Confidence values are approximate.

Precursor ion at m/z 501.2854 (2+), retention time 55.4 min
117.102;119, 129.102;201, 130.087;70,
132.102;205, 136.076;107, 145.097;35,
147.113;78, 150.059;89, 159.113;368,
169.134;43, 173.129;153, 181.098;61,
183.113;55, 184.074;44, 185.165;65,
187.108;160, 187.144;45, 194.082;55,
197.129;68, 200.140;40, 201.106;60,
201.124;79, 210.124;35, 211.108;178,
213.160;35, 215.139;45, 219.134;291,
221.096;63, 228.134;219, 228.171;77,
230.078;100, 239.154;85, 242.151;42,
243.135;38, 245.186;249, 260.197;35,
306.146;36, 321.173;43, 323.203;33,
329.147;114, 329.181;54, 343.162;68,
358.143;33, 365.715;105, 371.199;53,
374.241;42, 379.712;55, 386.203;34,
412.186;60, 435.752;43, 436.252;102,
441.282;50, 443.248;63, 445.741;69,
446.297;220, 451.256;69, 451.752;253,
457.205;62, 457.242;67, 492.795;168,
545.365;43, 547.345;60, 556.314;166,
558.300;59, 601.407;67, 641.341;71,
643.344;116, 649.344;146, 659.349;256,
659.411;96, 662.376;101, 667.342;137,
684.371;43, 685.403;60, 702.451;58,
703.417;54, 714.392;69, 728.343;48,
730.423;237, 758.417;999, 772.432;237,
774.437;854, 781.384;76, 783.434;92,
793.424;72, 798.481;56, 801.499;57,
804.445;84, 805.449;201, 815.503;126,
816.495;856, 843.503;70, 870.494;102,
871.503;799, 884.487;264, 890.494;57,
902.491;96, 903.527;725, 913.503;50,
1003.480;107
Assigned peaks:
| m/z | ion |
|---|---|
| 132.10 | y1 |
| 219.13 | y2 |
| 446.30 | y4 |
| 545.37 | y5 |
| 659.41 | y6 |
| 774.44 | y7 |
| 902.49 | y8 |
| 451.75 | y8 2+ |
| 228.13 | b2 |
| 343.16 | b3 |
| 457.21 | b4 |
| 684.37 | b6 |
| 783.43 | b7 |
| 201.12 | y2-H2O |
| 215.14 | y4-NH3 2+ |
| 884.49 | y8-H2O |
| 210.12 | b2-H2O |
| 211.11 | b2-NH3 |
| 667.34 | b6-NH3 |
| 200.14 | a2 |
| 329.15 | int. DNV |
| 441.28 | int. NVKV |
| 457.24 | int. DNVK |
Possible sequences:
#1 VQDNVKVSL [99%]
Modified residues: none
Chemical formula: C43H76N12O15
Calculated mass: 1000.5553 Da
Cleavages seen: 8 of 8
Observed mass: 1000.556 Da
Another precursor seems to contribute: VSNTRTVLL/2 at m/z 501.80, with b2 187.11, y2 245.19, b5 558.30, y5 601.41, b6 659.35, y6 702.45, b7 758.42, y7 816.50, b8 871.50, y8 903.53

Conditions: The sample material stems from Homo sapiens. Measurement was carried out with no protease digestion. Instrument = Orbitrap Ascend.